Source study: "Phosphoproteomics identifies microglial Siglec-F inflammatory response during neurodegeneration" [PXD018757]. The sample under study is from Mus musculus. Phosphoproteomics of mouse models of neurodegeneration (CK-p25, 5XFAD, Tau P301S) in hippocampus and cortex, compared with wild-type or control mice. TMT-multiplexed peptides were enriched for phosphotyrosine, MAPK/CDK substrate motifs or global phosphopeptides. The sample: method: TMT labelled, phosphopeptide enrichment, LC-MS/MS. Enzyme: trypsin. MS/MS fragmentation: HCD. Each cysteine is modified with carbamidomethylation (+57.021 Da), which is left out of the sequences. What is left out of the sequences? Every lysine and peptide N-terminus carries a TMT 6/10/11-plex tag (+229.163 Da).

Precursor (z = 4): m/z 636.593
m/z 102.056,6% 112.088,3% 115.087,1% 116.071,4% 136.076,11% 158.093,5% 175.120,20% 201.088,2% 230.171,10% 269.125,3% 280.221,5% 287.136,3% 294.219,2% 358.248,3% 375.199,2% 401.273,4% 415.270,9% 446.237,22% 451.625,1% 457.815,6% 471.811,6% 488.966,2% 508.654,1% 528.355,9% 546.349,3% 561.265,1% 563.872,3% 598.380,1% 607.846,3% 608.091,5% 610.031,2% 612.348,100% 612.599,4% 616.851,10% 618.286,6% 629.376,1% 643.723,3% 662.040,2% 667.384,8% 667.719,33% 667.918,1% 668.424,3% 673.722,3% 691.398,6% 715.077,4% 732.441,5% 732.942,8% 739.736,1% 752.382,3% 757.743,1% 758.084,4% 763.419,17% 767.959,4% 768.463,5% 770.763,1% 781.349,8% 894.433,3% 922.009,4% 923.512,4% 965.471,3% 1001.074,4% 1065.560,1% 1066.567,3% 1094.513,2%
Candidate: KQNLLAS[Phospho]REALYGDAAER
Match probability: 0.99
Modified residues: phosphorylation on S7 | Monoisotopic mass: 2542.3310 Da | Intensity explained: 33% | Bond coverage: 15 of 17 | Protein match: Voltage-dependent P/Q-type calcium channel subunit alpha-1A (Cacna1a, P97445) | Position in protein: 786-803 | Taxon: Mus musculus
Fragment matches: y4 (446.237), y1 (175.120), Imm-Y (136.076), tag ion (230.171), b5^2 (528.355), b3^2 (415.270), y7 (781.349), y6 (618.286), b4^2 (471.811), Imm-E (102.056), y1-17 (158.093), Imm-R-17 (112.088), b2^2 (358.248), y14-98^2 (752.382), y8 (894.433), b6^2 (563.872), y2-17 (287.136), y9 (965.471), b1^2 (294.219), y10 (1094.513), y3 (375.199), y5 (561.265), b7-98^2 (598.380)